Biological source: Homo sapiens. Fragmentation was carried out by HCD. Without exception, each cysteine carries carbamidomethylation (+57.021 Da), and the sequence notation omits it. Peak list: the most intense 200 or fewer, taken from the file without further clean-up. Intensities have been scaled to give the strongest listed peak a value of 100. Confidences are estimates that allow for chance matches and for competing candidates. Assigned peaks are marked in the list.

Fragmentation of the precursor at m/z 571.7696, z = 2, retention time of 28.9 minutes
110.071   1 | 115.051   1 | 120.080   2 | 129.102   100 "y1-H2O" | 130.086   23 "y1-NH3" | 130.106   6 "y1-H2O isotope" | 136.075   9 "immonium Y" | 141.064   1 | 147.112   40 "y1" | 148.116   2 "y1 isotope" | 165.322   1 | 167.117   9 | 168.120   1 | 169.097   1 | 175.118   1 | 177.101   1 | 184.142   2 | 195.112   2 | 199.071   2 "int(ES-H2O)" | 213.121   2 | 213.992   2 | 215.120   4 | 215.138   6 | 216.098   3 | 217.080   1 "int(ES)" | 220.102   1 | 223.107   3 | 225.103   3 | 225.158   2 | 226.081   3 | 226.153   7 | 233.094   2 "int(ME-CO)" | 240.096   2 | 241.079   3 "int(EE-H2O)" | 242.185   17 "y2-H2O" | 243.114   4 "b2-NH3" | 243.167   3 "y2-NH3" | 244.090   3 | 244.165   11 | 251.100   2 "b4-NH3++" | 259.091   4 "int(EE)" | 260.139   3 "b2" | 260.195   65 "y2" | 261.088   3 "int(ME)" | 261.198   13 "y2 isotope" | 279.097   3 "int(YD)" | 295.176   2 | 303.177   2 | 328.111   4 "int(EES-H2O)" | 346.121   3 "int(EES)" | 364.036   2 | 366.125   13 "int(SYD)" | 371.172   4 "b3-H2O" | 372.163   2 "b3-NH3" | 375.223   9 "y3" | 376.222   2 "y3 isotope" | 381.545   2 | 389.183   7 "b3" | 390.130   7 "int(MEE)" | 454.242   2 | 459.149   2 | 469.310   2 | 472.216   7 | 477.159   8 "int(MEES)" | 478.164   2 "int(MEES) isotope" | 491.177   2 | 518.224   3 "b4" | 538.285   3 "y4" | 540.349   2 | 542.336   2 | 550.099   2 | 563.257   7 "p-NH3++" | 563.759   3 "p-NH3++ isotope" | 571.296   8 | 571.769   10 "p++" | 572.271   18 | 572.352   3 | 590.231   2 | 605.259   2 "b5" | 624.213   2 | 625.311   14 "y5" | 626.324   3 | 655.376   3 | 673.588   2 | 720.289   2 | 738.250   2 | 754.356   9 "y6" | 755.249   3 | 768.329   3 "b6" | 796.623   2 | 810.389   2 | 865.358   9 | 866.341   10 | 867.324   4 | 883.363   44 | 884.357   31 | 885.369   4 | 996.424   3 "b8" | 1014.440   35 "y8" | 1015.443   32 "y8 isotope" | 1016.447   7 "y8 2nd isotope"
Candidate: KMEESYDLK
Estimated confidence: very high
Modified residues: none
Mass error: -6.9 ppm
Explained intensity: 65%
Bonds covered: 8 of 8
Organism: Homo sapiens